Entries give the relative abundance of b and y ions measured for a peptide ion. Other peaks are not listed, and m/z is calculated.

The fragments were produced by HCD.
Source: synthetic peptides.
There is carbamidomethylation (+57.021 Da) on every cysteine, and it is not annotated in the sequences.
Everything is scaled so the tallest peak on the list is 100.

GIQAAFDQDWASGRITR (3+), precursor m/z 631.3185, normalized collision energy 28
171.113 29 b(2)
175.119 10 y(1)
299.171 29 b(3)
370.208 10 b(4)
441.246 5 b(5)
473.764 20 y(8)^2+
595.307 28 y(10)^2+
652.821 41 y(11)^2+
703.341 9 b(7)
726.355 85 y(12)^2+
761.873 90 y(13)^2+
797.392 100 y(14)^2+
861.421 15 y(15)^2+

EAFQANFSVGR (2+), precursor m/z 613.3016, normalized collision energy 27
175.119 4 y(1)
201.087 22 b(2)
232.140 26 y(2)
331.209 10 y(3)
340.180 1 y(6)^2+
348.155 8 b(3)
418.241 34 y(4)
439.728 7 y(8)^2+
476.214 5 b(4)
513.262 22 y(9)^2+
547.251 5 b(5)
548.780 1 y(10)^2+
565.309 27 y(5)
661.294 1 b(6)
679.352 58 y(6)
750.389 100 y(7)
808.362 1 b(7)
878.448 39 y(8)
994.463 1 b(9)
1025.516 14 y(9)
1096.553 1 y(10)

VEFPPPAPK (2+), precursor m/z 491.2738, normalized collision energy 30
147.113 3 y(1)
229.118 90 b(2)
244.166 9 y(2)
255.158 4 y(5)^2+
303.684 36 y(6)^2+
315.203 1 y(3)
376.187 5 b(3)
377.218 12 y(7)^2+
412.255 11 y(4)
509.308 72 y(5)
606.361 100 y(6)
753.429 57 y(7)
882.472 8 y(8)

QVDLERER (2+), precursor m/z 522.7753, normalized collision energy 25
175.119 46 y(1)
228.134 10 b(2)
304.162 4 y(2)
343.161 4 b(3)
351.698 100 y(5)^2+
409.212 17 y(6)^2+
458.746 4 y(7)^2+
460.263 24 y(3)
585.288 11 b(5)
702.389 14 y(5)
817.416 17 y(6)
870.432 38 b(7)

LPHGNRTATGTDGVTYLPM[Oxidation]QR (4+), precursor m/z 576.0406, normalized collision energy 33
175.119 7 y(1)
211.144 5 b(2)
274.136 22 y(4)^2+
303.178 4 y(2)
330.679 6 y(5)^2+
348.203 5 b(3)
450.213 4 y(3)
493.583 1 b(15)^3+
503.265 1 b(10)^2+
519.267 1 b(5)
547.266 100 y(4)
553.789 4 b(11)^2+
611.302 12 b(12)^2+
639.813 47 b(13)^2+
660.350 15 y(5)
689.347 23 b(14)^2+
739.871 18 b(15)^2+
821.403 5 b(16)^2+
823.413 11 y(6)
847.453 3 b(8)
924.461 6 y(7)
1005.522 1 b(10)
1278.619 4 b(13)

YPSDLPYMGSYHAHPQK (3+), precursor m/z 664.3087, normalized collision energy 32
147.113 19 y(1)
261.123 46 b(2)
275.171 9 y(2)
348.155 4 b(3)
359.193 7 y(6)^2+
372.224 84 y(3)
440.725 2 y(7)^2+
463.182 14 b(4)
484.241 3 y(8)^2+
509.283 12 y(4)
512.752 8 y(9)^2+
576.266 17 b(5)
578.272 13 y(10)^2+
580.320 16 y(5)
659.803 12 y(11)^2+
673.319 6 b(6)
706.303 3 b(12)^2+
708.330 100 y(12)^2+
717.379 16 y(6)
741.822 1 b(13)^2+
764.872 15 y(13)^2+
810.351 2 b(14)^2+
822.385 9 y(14)^2+
836.383 9 b(7)
865.901 21 y(15)^2+
880.442 6 y(7)
914.428 7 y(16)^2+
922.907 1 b(16)^2+
967.474 12 y(8)
1024.496 29 y(9)
1111.476 2 b(10)
1155.536 16 y(10)
1274.540 1 b(11)
1318.600 7 y(11)
1415.652 14 y(12)
1482.636 1 b(13)

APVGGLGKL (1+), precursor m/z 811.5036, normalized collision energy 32
169.097 23 b(2)
260.197 18 y(2)
268.166 11 b(3)
317.218 35 y(3)
325.187 13 b(4)
382.208 38 b(5)
430.302 19 y(4)
487.324 30 y(5)
495.293 75 b(6)
544.345 100 y(6)
552.314 36 b(7)
643.414 16 y(7)
680.409 77 b(8)
740.466 49 y(8)